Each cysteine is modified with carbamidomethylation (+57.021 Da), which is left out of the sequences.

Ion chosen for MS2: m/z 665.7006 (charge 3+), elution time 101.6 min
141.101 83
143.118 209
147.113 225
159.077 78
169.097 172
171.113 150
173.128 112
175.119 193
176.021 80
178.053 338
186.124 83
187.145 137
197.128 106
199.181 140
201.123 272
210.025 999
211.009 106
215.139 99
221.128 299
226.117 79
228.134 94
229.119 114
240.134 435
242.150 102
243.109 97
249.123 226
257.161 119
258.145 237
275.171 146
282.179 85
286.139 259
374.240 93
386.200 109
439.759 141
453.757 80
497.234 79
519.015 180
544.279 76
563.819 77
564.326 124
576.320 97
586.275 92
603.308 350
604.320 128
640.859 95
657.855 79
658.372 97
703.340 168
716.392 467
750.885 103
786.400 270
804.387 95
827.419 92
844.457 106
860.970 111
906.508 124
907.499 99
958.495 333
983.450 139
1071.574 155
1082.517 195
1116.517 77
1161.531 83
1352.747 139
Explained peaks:
* 147.113 = y1
* 275.171 = y2
* 374.240 = y3
* 603.308 = y5
* 716.392 = y6
* 844.457 = y7
* 958.495 = y8
* 1071.574 = y9
* 1352.747 = y12
* 258.145 = b2
* 386.200 = b3
* 576.320 = b10++
* 860.970 = b15++
* 257.161 = y2-H2O
* 586.275 = y5-NH3
* 827.419 = y7-NH3
* 240.134 = b2-H2O
* 497.234 = b4-H2O
* 249.123 = b4-H2O++
* 906.508 = b8-H2O
* 453.757 = b8-H2O++
* 282.179 = internal PAL
Possible sequences:
- EKQEKPALLNQINDVQK (prob. 99%)
Modified residues: none
Molecular formula: C86H147N25O29
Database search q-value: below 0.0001
Precursor neutral mass: 1994.080 Da
Order not shown by the fragments: E1-K2, E4-K5, P6-L8, N13-D14

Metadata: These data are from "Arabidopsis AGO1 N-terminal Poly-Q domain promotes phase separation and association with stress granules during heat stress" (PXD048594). Sample: Arabidopsis thaliana. Recorded for this sample: material: seedlings, GFP immunoprecipitate. Proteins were subjected to digestion with trypsin. Measurements were performed with Q Exactive Plus as the instrument.